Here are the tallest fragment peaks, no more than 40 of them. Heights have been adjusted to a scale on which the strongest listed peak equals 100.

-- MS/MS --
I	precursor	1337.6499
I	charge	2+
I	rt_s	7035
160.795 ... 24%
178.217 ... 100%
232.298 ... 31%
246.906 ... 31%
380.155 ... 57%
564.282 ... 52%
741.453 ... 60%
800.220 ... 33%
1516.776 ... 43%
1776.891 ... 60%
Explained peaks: 741.453 y7+, 1516.776 y15+, 1776.891 y17+, 380.155 b4+, 564.282 b6+
Assignment: (-17.03)-QNPGLAYGNPYSGIQESSSPSPLSIK (toss-up)
Measured neutral mass: 2673.285 Da

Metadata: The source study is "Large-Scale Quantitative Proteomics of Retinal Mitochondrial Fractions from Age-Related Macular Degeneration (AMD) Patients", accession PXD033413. organism=Homo sapiens. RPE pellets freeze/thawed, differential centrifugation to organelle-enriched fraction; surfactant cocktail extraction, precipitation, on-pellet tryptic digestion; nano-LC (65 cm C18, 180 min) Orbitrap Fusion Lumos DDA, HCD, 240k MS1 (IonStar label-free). Digested with trypsin. Recorded on Orbitrap Fusion Lumos.